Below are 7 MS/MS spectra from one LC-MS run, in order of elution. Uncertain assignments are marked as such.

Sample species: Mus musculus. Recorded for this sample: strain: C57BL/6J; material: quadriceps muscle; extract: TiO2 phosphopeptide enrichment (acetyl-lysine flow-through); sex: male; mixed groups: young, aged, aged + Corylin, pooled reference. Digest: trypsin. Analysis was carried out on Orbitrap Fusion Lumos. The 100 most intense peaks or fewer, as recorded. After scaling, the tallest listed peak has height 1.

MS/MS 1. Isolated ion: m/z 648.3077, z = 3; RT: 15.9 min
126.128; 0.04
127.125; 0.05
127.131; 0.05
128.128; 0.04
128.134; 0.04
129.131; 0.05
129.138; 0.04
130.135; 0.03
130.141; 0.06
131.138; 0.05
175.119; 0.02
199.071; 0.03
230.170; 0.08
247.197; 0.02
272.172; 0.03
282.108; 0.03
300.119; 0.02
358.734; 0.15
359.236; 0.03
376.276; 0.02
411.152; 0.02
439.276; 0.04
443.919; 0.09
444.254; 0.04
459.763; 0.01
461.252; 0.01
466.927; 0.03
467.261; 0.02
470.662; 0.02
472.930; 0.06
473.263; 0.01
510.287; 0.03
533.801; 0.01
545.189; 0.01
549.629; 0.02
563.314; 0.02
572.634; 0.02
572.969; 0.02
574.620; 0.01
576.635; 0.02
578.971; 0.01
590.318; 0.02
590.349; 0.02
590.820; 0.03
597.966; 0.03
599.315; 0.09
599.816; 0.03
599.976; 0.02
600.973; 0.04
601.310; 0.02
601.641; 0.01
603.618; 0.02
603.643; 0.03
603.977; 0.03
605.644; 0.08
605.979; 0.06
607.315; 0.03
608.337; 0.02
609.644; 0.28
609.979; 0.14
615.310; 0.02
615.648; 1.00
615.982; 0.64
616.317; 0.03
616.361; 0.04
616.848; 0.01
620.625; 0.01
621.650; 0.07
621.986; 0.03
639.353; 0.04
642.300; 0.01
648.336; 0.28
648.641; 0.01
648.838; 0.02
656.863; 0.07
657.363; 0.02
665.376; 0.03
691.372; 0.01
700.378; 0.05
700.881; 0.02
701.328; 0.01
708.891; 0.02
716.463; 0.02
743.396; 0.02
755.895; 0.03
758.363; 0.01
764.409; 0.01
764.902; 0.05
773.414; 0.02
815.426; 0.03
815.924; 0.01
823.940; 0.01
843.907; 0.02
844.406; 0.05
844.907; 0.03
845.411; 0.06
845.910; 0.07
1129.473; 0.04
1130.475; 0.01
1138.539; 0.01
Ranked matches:
1. [+42.0106]-SS[+79.9663]TESPGRTSDK[+229.1629]SPR, 35%
2. [+42.0106]-S[+79.9663]STESPGRTSDK[+229.1629]SPR, 35%
3. [+42.0106]-SST[+79.9663]ESPGRTSDK[+229.1629]SPR, 20%
The peaks do not settle the modification site.
Organism: Mus musculus; Neutral mass: 1941.901 Da
Peak annotations under the best match: tag reporter (126.128); tag reporter (127.125); tag reporter (127.131); tag reporter (128.128); tag reporter (128.134); tag reporter (129.131); tag reporter (129.138); tag reporter (130.135); tag reporter (130.141); tag reporter (131.138); y1 (175.119); b2-H3PO4 (199.071); cleaved tag (230.170); y2 (272.172); b3-H3PO4 (300.119); y4++ (358.734); y4++ M+1 (359.236); y6++ (459.763); y7++ (510.287); y13+++ (549.629); y9-NH3++ (608.337); precursor-H3PO4+++ (615.648); precursor-H3PO4+++ M+1 (615.982); precursor-H3PO4+++ M+2 (616.317); y9++ (616.848); precursor-H2O+++ (642.300); y10-NH3++ (656.863); y10-NH3++ M+1 (657.363); y10++ (665.376); y11-NH3++ (700.378); y11-NH3++ M+1 (700.881); y11++ (708.891); y4 (716.463); y12-H2O++ (764.409); y12-NH3++ (764.902); y12++ (773.414); y13-NH3++ (815.426); y13-NH3++ M+1 (815.924); y13++ (823.940); b11-H3PO4 (1129.473); b11-H3PO4 M+1 (1130.475)

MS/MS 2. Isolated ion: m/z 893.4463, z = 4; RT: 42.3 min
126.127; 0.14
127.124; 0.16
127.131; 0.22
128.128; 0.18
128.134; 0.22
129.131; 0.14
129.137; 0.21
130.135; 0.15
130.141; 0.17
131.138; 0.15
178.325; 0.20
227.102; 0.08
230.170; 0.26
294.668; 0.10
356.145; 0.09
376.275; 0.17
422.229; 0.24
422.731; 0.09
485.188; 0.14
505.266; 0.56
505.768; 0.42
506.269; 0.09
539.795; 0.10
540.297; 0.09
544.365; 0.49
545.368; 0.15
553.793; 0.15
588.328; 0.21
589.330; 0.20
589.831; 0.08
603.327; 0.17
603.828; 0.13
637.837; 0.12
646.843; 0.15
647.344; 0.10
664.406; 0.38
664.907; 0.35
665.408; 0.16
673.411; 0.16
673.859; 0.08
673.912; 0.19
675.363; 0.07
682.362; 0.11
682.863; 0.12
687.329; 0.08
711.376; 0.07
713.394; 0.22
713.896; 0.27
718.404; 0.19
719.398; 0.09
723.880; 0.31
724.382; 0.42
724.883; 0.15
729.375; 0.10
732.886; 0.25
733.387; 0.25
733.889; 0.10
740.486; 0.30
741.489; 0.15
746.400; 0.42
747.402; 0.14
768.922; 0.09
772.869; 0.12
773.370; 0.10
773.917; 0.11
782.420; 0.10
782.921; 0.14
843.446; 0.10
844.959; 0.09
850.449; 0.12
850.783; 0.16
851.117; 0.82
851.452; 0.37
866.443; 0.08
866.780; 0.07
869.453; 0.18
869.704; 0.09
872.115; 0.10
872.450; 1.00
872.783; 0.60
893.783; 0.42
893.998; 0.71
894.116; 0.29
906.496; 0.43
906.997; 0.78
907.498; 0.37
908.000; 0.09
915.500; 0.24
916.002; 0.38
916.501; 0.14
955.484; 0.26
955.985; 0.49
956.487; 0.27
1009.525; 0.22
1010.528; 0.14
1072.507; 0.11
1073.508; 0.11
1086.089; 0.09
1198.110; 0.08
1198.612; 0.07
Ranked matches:
1. [+229.1629]-RSDSAPPS[+79.9663]PVSATVPEEEPPAPRS[+79.9663]PVPAK[+229.1629], 99%
Chemical formula: C144[13C]8H248N38[15N]2O54P2; Bond coverage: 9 of 28; Organism: Mus musculus; Neutral mass: 3569.756 Da
Peak annotations: tag reporter (126.127); tag reporter (127.124); tag reporter (127.131); tag reporter (128.128); tag reporter (128.134); tag reporter (129.131); tag reporter (129.137); tag reporter (130.135); tag reporter (130.141); tag reporter (131.138); cleaved tag (230.170); b3++ (294.668); int PEE (356.145); y1 (376.275); b6++ (422.229); b6++ M+1 (422.731); int PEEE (485.188); b8-H3PO4++ (505.266); b8-H3PO4++ M+1 (505.768); b8-H3PO4++ M+2 (506.269); y3 (544.365); y3 M+1 (545.368); b9-H3PO4++ (553.793); b3 (588.328); b10-H3PO4++ (603.327); b10-H3PO4++ M+1 (603.828); b11-H3PO4++ (646.843); b11-H3PO4++ M+1 (647.344); y11-H3PO4++ (664.406); y11-H3PO4++ M+1 (664.907); y11-H3PO4++ M+2 (665.408); b4 (675.363); b12-H3PO4++ (682.362); b12-H3PO4++ M+1 (682.863); y11++ (713.394); y11++ M+1 (713.896); a5 (718.404); b5-NH3 (729.375); b13-H3PO4++ (732.886); b13-H3PO4++ M+1 (733.387); b13-H3PO4++ M+2 (733.889); y5 (740.486); y5 M+1 (741.489); b5 (746.400); b5 M+1 (747.402); b13-H2O++ (772.869); b13-H2O++ M+1 (773.370); b14-H3PO4++ (782.420); b14-H3PO4++ M+1 (782.921); b6 (843.446); y15-H3PO4++ (906.496); y15-H3PO4++ M+1 (906.997); y15-H3PO4++ M+2 (907.498); y15-H3PO4++ M+3 (908.000); y15++ (955.484); y15++ M+1 (955.985); y15++ M+2 (956.487); b8-H3PO4 (1009.525); b8-H3PO4 M+1 (1010.528)

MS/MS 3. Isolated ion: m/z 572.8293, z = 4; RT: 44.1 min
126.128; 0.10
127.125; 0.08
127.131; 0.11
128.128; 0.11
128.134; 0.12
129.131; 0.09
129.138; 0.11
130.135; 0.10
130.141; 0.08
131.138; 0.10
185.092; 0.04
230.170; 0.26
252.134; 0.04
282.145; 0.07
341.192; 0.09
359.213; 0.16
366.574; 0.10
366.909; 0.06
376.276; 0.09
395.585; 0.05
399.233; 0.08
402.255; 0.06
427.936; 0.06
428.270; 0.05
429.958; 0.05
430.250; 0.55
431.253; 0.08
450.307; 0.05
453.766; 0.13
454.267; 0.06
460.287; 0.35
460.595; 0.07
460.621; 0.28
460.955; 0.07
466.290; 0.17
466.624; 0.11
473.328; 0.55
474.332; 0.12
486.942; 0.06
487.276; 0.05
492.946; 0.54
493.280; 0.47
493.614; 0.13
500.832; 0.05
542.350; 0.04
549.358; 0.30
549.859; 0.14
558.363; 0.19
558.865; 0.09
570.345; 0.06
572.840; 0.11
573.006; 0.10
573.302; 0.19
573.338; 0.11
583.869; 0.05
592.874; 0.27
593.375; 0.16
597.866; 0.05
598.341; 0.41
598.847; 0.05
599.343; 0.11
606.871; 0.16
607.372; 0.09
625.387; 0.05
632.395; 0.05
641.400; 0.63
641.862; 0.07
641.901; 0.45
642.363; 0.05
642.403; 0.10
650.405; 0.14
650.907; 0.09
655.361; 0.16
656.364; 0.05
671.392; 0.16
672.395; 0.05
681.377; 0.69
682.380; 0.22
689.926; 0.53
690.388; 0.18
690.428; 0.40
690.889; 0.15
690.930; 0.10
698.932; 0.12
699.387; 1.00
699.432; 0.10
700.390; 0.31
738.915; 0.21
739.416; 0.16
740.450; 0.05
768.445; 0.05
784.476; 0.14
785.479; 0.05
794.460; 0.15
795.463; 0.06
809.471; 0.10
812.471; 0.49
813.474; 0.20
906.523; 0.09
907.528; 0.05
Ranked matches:
1. [+229.1629]-EAPATLPPSPTK[+229.1629]S[+79.9663]PK[+229.1629], 70%
2. [+229.1629]-EAPATLPPSPT[+79.9663]K[+229.1629]SPK[+229.1629], 30%
The peaks do not settle the modification site.
Organism: Mus musculus; Neutral mass: 2287.288 Da
Peak annotations under the best match: tag reporter (126.128); tag reporter (127.125); tag reporter (127.131); tag reporter (128.128); tag reporter (128.134); tag reporter (129.131); tag reporter (129.138); tag reporter (130.135); tag reporter (130.141); tag reporter (131.138); int PS (185.092); cleaved tag (230.170); int PPS (282.145); b1 (359.213); y1 (376.276); y6+++ (399.233); a2 (402.255); b2 (430.250); b2 M+1 (431.253); y4-H3PO4++ (450.307); y8+++ (460.595); y2 (473.328); y2 M+1 (474.332); y9+++ (492.946); y9+++ M+1 (493.280); y9+++ M+2 (493.614); y5-H3PO4++ (500.832); y3-H3PO4 (542.350); y6-H3PO4++ (549.358); y6-H3PO4++ M+1 (549.859); a4 (570.345); y7-H3PO4++ (592.874); y7-H3PO4++ M+1 (593.375); b4 (598.341); b4 M+1 (599.343); y8-H3PO4++ (641.400); y7++ (641.862); y8-H3PO4++ M+1 (641.901); y7++ M+1 (642.363); y8-H3PO4++ M+2 (642.403); a5 (671.392); a5 M+1 (672.395); b5-H2O (681.377); b5-H2O M+1 (682.380); y9-H3PO4++ (689.926); y8++ (690.388); y9-H3PO4++ M+1 (690.428); y8++ M+1 (690.889); y9-H3PO4++ M+2 (690.930); b5 (699.387); b5 M+1 (700.390); y9++ (738.915); y9++ M+1 (739.416); int PSPTK[+229.1629] (740.450); a6 (784.476); a6 M+1 (785.479); b6-H2O (794.460); b6-H2O M+1 (795.463); b6 (812.471); b6 M+1 (813.474)

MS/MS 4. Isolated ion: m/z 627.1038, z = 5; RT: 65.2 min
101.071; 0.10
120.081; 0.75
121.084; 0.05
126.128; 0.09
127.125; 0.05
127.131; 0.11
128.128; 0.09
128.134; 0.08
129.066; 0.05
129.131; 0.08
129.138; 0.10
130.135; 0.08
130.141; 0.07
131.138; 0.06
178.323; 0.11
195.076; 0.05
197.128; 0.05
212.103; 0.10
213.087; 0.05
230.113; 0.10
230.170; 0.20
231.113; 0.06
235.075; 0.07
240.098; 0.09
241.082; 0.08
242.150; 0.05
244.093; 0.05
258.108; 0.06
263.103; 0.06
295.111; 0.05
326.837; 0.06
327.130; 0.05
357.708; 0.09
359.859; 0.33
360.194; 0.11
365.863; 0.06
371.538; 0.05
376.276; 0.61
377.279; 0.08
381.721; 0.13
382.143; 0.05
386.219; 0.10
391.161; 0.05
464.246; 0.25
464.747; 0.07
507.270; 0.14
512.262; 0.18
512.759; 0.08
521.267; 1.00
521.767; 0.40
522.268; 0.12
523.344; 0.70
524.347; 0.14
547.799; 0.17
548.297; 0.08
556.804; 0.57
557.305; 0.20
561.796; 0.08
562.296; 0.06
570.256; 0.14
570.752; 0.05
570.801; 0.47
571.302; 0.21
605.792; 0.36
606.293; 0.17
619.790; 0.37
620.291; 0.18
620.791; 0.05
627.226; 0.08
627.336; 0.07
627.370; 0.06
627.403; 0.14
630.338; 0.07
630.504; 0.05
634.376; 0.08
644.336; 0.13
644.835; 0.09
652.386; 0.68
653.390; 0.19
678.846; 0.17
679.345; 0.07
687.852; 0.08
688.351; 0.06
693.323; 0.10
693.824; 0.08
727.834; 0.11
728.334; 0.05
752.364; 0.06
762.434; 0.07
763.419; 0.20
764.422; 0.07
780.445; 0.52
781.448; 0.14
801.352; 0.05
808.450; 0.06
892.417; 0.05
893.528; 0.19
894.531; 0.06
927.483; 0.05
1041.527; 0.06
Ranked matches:
1. [+229.1629]-RAGAEGSS[+79.9663]NVFSM[+15.9949]FDQTQIQEFK[+229.1629], 50%
2. [+229.1629]-RAGAEGS[+79.9663]SNVFSM[+15.9949]FDQTQIQEFK[+229.1629], 45%
The peaks do not settle the modification site.
Organism: Mus musculus; Neutral mass: 3130.483 Da
Peak annotations under the best match: imm Q (101.071); imm F (120.081); imm F M+1 (121.084); tag reporter (126.128); tag reporter (127.125); tag reporter (127.131); tag reporter (128.128); tag reporter (128.134); int AG (129.066); tag reporter (129.131); tag reporter (129.138); tag reporter (130.135); tag reporter (130.141); tag reporter (131.138); int QT-H2O (212.103); int QT (230.113); cleaved tag (230.170); int SM[+15.9949] (235.075); int QE-H2O (240.098); int QI (242.150); int DQ (244.093); int QE (258.108); int FD (263.103); int M[+15.9949]F (295.111); b5++ (357.708); y1 (376.276); y1 M+1 (377.279); y4-H2O++ (381.721); int FSM[+15.9949] (382.143); b6++ (386.219); int FDQ (391.161); b8-H3PO4++ (464.246); b8-H3PO4++ M+1 (464.747); b9-H3PO4++ (521.267); b9-H3PO4++ M+1 (521.767); b9-H3PO4++ M+2 (522.268); y2 (523.344); y2 M+1 (524.347); b9++ (570.256); b9++ M+1 (570.752); b10-H3PO4++ (570.801); b10-H3PO4++ M+1 (571.302); b10++ (619.790); b10++ M+1 (620.291); b10++ M+2 (620.791); y3-H2O (634.376); b11-H3PO4++ (644.336); b11-H3PO4++ M+1 (644.835); y3 (652.386); y3 M+1 (653.390); b12-H3PO4++ (687.852); b12-H3PO4++ M+1 (688.351); b11++ (693.323); b11++ M+1 (693.824); b12-H2O++ (727.834); b12-H2O++ M+1 (728.334); y4-H2O (762.434); y4-NH3 (763.419); y4-NH3 M+1 (764.422); y4 (780.445); y4 M+1 (781.448); b13-H2O++ (801.352); b15-H3PO4++ (892.417); y5 (893.528); y5 M+1 (894.531); b8-H3PO4 (927.483); b9-H3PO4 (1041.527)

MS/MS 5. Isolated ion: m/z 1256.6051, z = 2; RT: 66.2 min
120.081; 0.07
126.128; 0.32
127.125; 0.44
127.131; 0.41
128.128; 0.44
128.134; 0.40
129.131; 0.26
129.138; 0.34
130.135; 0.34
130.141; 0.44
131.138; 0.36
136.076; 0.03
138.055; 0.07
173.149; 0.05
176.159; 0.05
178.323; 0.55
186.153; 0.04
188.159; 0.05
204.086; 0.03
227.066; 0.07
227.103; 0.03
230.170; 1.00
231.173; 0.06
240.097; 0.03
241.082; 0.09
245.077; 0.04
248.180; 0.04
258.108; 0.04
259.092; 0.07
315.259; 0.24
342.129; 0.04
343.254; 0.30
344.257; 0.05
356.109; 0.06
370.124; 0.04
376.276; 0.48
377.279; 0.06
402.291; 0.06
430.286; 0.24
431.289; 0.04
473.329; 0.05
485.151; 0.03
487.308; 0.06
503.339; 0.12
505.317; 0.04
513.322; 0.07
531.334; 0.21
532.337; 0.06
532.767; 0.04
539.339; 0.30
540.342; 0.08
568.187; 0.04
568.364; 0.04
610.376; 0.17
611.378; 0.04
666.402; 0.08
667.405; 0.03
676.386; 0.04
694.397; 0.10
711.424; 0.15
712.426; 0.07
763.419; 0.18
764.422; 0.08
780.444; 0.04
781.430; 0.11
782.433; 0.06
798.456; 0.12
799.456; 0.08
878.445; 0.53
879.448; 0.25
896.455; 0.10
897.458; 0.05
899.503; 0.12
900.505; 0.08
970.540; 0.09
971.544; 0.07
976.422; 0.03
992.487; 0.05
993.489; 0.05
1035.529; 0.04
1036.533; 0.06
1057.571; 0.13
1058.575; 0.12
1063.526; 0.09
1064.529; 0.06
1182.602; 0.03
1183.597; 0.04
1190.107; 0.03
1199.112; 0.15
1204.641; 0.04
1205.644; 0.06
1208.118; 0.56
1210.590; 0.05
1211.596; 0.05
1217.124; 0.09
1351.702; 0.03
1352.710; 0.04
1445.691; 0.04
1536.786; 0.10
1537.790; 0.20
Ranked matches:
1. [+229.1629]-LSTYS[+79.9663]DGGAFFSATSTAYK[+229.1629], 99%
Chemical formula: C105[13C]8H169N22[15N]2O38P; Bond coverage: 15 of 18; Neutral mass: 2511.196 Da
Peak annotations: imm F (120.081); tag reporter (126.128); tag reporter (127.125); tag reporter (127.131); tag reporter (128.128); tag reporter (128.134); tag reporter (129.131); tag reporter (129.138); tag reporter (130.135); tag reporter (130.141); tag reporter (131.138); imm Y (136.076); cleaved tag (230.170); cleaved tag M+1 (231.173); a1 (315.259); b1 (343.254); b1 M+1 (344.257); y1 (376.276); y1 M+1 (377.279); a2 (402.291); b2 (430.286); b2 M+1 (431.289); a3 (503.339); b3-H2O (513.322); b3 (531.334); b3 M+1 (532.337); y2 (539.339); y2 M+1 (540.342); y3 (610.376); y3 M+1 (611.378); a4 (666.402); a4 M+1 (667.405); b4-H2O (676.386); b4 (694.397); y4 (711.424); y4 M+1 (712.426); b5-H3PO4 (763.419); b5-H3PO4 M+1 (764.422); y5-H2O (780.444); y5-NH3 (781.430); y5-NH3 M+1 (782.433); y5 (798.456); y5 M+1 (799.456); b6-H3PO4 (878.445); b6-H3PO4 M+1 (879.448); y6 (899.503); y6 M+1 (900.505); y7 (970.540); y7 M+1 (971.544); b6 (976.422); b8-H3PO4 (992.487); b8-H3PO4 M+1 (993.489); y8 (1057.571); y8 M+1 (1058.575); b9-H3PO4 (1063.526); b9-H3PO4 M+1 (1064.529); y9 (1204.641); b10-H3PO4 (1210.590); b10-H3PO4 M+1 (1211.596); y10 (1351.702); y10 M+1 (1352.710); y13 (1536.786)

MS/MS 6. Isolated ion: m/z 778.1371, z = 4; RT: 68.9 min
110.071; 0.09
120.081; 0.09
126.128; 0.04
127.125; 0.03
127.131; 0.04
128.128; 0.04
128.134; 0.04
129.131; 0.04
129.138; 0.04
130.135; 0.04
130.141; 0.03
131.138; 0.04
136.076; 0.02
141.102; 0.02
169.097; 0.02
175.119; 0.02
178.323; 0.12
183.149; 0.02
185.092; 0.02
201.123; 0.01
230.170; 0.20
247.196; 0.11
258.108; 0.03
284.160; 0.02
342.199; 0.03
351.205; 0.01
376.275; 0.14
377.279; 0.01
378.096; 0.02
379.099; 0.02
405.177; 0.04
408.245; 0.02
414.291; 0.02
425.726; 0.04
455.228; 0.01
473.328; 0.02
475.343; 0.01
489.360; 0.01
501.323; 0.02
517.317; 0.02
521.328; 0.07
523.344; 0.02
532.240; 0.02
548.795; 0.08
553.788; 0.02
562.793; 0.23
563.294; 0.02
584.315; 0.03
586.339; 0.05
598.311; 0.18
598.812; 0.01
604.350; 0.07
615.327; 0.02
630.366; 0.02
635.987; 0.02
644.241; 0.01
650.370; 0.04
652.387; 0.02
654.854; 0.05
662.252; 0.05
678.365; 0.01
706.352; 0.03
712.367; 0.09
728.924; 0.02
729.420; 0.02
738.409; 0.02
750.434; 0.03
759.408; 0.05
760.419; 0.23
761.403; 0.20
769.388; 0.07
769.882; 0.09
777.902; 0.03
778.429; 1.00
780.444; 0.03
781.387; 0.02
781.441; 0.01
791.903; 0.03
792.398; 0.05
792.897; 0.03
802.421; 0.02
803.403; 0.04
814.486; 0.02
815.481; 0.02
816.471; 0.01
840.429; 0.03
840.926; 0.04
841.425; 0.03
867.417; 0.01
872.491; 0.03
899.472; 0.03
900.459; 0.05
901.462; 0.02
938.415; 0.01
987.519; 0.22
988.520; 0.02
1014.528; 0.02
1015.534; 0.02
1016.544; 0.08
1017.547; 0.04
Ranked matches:
1. [+229.1629]-SVTSPISDFPAPPPYSAVS[+79.9663]PPPEAFSR, 80%
2. [+229.1629]-SVTSPISDFPAPPPYS[+79.9663]AVSPPPEAFSR, 10%
3. [+229.1629]-SVTSPISDFPAPPPY[+79.9663]SAVSPPPEAFSR, 5%
The peaks do not settle the modification site.
Organism: Mus musculus; Neutral mass: 3108.519 Da
Peak annotations under the best match: imm F (120.081); tag reporter (126.128); tag reporter (127.125); tag reporter (127.131); tag reporter (128.128); tag reporter (128.134); tag reporter (129.131); tag reporter (129.138); tag reporter (130.135); tag reporter (130.141); tag reporter (131.138); imm Y (136.076); y1 (175.119); cleaved tag (230.170); b3 (517.317); b4-H2O (586.339); b4 (604.350); y6 (706.352); y15-H3PO4++ (792.398); y15-H3PO4++ M+1 (792.897); y7 (803.403); b6 (814.486); y16-H3PO4++ (840.926); y16-H3PO4++ M+1 (841.425); y8 (900.459); y8 M+1 (901.462); b8 (1016.544); b8 M+1 (1017.547)

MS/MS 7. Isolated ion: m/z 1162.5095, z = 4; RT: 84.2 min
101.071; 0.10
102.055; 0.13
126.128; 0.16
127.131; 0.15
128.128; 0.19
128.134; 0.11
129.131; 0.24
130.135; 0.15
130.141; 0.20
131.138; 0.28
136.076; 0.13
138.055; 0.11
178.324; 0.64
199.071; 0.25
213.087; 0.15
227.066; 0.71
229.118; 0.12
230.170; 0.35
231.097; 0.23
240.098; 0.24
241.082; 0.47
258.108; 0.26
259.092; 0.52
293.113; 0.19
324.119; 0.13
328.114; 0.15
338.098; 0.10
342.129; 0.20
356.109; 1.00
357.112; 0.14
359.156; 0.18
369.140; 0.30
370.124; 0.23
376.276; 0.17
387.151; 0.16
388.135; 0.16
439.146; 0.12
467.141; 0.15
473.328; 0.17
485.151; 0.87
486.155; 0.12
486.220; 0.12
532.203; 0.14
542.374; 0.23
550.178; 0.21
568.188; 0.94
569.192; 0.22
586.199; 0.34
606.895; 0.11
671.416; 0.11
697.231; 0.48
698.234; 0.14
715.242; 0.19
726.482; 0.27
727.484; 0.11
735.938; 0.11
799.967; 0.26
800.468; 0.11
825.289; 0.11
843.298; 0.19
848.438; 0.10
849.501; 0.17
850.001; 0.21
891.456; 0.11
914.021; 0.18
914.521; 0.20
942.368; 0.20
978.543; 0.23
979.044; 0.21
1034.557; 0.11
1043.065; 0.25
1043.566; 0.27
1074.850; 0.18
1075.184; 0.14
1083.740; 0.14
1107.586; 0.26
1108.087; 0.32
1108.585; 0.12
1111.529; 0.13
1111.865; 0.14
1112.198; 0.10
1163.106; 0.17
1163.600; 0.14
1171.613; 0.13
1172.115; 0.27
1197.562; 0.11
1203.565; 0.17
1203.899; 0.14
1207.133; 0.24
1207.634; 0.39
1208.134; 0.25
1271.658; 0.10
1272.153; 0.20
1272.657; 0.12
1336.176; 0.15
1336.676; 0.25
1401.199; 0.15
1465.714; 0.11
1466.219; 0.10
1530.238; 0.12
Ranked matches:
1. [+42.0106]-S[+79.9663]DEETEQVEEQYEEEEEAQEEEEVQEEEK[+229.1629]PRPK[+229.1629], 99%
Chemical formula: C184[13C]8H295N44[15N]2O85P; Bond coverage: 17 of 32; Organism: Mus musculus; Neutral mass: 4646.009 Da
Peak annotations: imm Q (101.071); imm E (102.055); tag reporter (126.128); tag reporter (127.131); tag reporter (128.128); tag reporter (128.134); tag reporter (129.131); tag reporter (130.135); tag reporter (130.141); tag reporter (131.138); imm Y (136.076); b2-H3PO4 (227.066); cleaved tag (230.170); b3-H3PO4 (356.109); b3-H3PO4 M+1 (357.112); int TEQ (359.156); int EEQ-H2O (369.140); int EEE-H2O (370.124); y1 (376.276); int EEQ (387.151); int EEE (388.135); y2 (473.328); b4-H3PO4 (485.151); b4-H3PO4 M+1 (486.155); int EQVE (486.220); y5++ (542.374); b5-H3PO4 (586.199); y6++ (606.895); y7++ (671.416); b6-H3PO4 (715.242); y4 (726.482); y4 M+1 (727.484); y8++ (735.938); y9++ (799.967); y9++ M+1 (800.468); b7-H3PO4 (843.298); y10++ (849.501); y10++ M+1 (850.001); y11++ (914.021); y11++ M+1 (914.521); b8-H3PO4 (942.368); y12++ (978.543); y12++ M+1 (979.044); y13-NH3++ (1034.557); y13++ (1043.065); y13++ M+1 (1043.566); y5 (1083.740); y14++ (1107.586); y14++ M+1 (1108.087); y14++ M+2 (1108.585); y15++ (1171.613); y15++ M+1 (1172.115); y16++ (1207.133); y16++ M+1 (1207.634); y16++ M+2 (1208.134); y17++ (1271.658); y17++ M+1 (1272.153); y17++ M+2 (1272.657); y18++ (1336.176); y18++ M+1 (1336.676)